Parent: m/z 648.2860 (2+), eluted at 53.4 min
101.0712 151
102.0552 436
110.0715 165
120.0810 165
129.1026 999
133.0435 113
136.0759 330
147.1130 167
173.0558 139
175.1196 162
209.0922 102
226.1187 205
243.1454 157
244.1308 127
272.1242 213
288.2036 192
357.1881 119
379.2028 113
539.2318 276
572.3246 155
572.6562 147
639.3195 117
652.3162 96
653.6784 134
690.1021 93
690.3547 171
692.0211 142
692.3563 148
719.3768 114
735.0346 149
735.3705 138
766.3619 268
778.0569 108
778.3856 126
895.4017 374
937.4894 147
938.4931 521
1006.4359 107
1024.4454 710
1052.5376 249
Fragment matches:
- y1 +K, 147.1130
- y3 +TM, 379.2028
- y4 +C[Carbamidomethyl], 539.2318
- y5 +I, 652.3162
- y6 +N, 766.3619
- y7 +E, 895.4017
- y8 +E, 1024.4454
- b2 +N[Deamidated]G, 173.0558
- b3 +V, 272.1242
- y1-H2O, 129.1026
- y8-H2O, 1006.4359
- a3, 244.1308
- immonium E, 102.0552
- immonium C(cam), 133.0435
Top hit: N[Deamidated]GVEENIC[Carbamidomethyl]TMK [98%]
PTMs: deamidation on N1 and carbamidomethylation on C8 | Matched intensity: 48% | Bonds covered: 8 of 10 | Precursor neutral mass: 1294.557 Da

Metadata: The sample: material: tempeh; extract: SDS lysate, S-Trap tryptic peptides. The protein sample was treated with trypsin for digestion. The spectra come from Orbitrap Exploris 480, and fragmentation was by HCD.